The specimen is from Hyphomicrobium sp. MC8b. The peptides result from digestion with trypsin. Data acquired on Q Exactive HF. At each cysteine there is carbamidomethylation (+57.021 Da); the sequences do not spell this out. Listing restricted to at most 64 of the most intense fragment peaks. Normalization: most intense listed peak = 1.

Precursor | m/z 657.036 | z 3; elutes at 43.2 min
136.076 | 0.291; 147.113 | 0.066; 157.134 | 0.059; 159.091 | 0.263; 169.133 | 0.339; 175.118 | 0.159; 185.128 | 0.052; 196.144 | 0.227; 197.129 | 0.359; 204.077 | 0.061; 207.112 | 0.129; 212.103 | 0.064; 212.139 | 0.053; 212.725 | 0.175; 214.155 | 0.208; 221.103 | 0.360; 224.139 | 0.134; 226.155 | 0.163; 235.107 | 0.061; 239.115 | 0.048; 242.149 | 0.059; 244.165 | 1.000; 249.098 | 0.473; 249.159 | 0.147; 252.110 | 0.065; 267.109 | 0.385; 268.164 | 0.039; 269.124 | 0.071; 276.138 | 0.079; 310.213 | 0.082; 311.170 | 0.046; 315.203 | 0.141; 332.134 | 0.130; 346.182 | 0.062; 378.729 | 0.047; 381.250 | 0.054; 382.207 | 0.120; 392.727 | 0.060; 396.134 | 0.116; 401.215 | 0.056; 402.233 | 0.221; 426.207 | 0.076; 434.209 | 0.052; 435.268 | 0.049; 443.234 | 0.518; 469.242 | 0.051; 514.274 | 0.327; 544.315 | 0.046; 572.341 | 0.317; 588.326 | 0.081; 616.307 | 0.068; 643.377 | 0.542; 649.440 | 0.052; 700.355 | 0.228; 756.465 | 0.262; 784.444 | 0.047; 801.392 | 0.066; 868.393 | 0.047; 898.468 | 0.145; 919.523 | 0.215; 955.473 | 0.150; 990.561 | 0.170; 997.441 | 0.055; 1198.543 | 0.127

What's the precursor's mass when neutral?
The value is 1968.086 Da, the product of (m/z − 1.00728) and 3.

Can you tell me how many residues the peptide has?
A total of 18 residues.

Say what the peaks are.
147.11  y1 +K
244.17  y2 +P
315.20  y3 +A
402.23  y4 +S
572.34  y6 +GL
643.38  y7 +A
756.47  y8 +I
919.52  y9 +Y
990.56  y10 +A
267.11  b2 +EH
784.44  b14 2+
226.16  y2-H2O
249.16  y5-H2O 2+
249.10  b2-H2O
396.13  b3-H2O
239.12  a2
157.13  int. IA-CO
169.13  int. PV-CO
185.13  int. IA
197.13  int. PV
207.11  int. AY-CO
235.11  int. AY
242.15  int. IAG
276.14  int. M[Oxidation]K
310.21  int. PVI
381.25  int. PVIA
544.32  int. PVIAY
136.08  Imm-Y

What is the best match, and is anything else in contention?
EHM[Oxidation]KKPVIAYIAGLSAPK
Confidence: 0.99

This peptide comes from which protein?
Succinate--CoA ligase [ADP-forming] subunit alpha (sucD, A0A1I7NRM8, Hyphomicrobium facile), residues 228 to 245 (other genes whose proteins hold it: 1).

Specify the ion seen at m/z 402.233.
The ion at m/z 402.233 is y4, corresponding to the last 4 residues (SAPK), charge 1+.

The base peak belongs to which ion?
m/z: 244.165 | Ion: y2 | Description: the last 2 residues (PK), charge 1+